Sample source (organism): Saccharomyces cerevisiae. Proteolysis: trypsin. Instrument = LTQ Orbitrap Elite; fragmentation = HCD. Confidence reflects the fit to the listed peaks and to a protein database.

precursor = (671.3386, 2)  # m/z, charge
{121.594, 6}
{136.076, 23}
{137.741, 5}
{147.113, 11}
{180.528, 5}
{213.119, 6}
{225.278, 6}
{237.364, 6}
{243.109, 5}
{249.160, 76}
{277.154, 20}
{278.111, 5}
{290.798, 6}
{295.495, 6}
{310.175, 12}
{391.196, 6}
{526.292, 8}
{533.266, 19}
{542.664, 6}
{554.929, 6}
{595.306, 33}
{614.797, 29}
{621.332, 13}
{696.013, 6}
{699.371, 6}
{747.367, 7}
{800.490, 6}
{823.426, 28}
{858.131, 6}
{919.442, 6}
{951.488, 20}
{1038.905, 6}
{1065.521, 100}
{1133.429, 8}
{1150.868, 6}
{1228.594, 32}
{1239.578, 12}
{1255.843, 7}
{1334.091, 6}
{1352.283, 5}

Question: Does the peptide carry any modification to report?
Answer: Yes, as follows: succinylation on K5.

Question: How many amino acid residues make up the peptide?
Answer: 10 residues in total.

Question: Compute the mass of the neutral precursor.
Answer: The value is 1340.663 Da, the product of (m/z − 1.00728) and 2.

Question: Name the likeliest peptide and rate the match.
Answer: IYNQK(succ)GDLYK
Probability correct: 0.99
Other possibilities: -

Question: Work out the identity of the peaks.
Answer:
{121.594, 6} ?
{136.076, 23} immonium Y
{137.741, 5} ?
{147.113, 11} y1+
{180.528, 5} ?
{213.119, 6} ?
{225.278, 6} ?
{237.364, 6} ?
{243.109, 5} int NQ
{249.160, 76} a2+
{277.154, 20} b2+
{278.111, 5} ?
{290.798, 6} ?
{295.495, 6} ?
{310.175, 12} y2+
{391.196, 6} b3+
{526.292, 8} ?
{533.266, 19} y8++
{542.664, 6} ?
{554.929, 6} ?
{595.306, 33} y5+
{614.797, 29} y9++
{621.332, 13} ?
{696.013, 6} ?
{699.371, 6} ?
{747.367, 7} b5+
{800.490, 6} ?
{823.426, 28} y6+
{858.131, 6} ?
{919.442, 6} ?
{951.488, 20} y7+
{1038.905, 6} ?
{1065.521, 100} y8+
{1133.429, 8} ?
{1150.868, 6} ?
{1228.594, 32} y9+
{1239.578, 12} ?
{1255.843, 7} ?
{1334.091, 6} ?
{1352.283, 5} ?

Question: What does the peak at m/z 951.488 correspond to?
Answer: m/z 951.488 is due to y7+, that is, the last 7 residues (QKGDLYK), charge 1+.

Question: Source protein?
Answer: Mitochondrial oxaloacetate transport protein (OAC1, P32332), residues 257 to 266.

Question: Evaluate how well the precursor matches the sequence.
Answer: The error is +1.1 ppm, given a calculated m/z of 671.3379.